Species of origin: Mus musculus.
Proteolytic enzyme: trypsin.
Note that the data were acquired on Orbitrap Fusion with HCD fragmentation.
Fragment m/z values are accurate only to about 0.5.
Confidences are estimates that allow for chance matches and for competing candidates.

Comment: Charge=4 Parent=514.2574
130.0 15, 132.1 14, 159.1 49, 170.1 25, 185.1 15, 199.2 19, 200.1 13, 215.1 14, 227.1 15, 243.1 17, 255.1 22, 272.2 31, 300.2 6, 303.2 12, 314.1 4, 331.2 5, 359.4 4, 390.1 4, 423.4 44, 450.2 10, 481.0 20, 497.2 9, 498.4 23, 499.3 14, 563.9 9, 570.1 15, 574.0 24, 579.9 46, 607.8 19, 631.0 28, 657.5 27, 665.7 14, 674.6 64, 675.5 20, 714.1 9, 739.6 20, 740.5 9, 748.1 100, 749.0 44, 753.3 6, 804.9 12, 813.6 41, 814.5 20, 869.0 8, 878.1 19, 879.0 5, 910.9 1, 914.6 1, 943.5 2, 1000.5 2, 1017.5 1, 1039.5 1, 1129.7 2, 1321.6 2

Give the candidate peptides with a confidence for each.
WLEMFSNWDKWLSRR, almost certain, 99%

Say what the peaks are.
| m/z | ion |
|---|---|
| 159.1 | immonium W |
| 215.1 | b3(2+) |
| 272.2 | a2 |
| 300.2 | b2 |
| 314.1 | y2-NH3 |
| 331.2 | y2 |
| 359.4 | y5(2+) |
| 423.4 | y6(2+) |
| 450.2 | y10(3+) |
| 481.0 | y7(2+) |
| 574.0 | y8(2+) |
| 631.0 | y9(2+) |
| 674.6 | y10(2+) |
| 748.1 | y11(2+) |
| 753.3 | b11-H2O(2+) |
| 813.6 | y12(2+) |
| 869.0 | y13-H2O(2+) |
| 878.1 | y13(2+) |

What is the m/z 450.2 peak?
m/z 450.2 = y10(3+); the last 10 residues (SNWDKWLSRR), charge 3+.

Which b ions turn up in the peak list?
b2 and b3.

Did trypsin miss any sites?
The enzyme failed to cut after K10 and R14, giving a count of 2.

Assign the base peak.
m/z 748.1 represents y11(2+), namely the last 11 residues (FSNWDKWLSRR), charge 2+.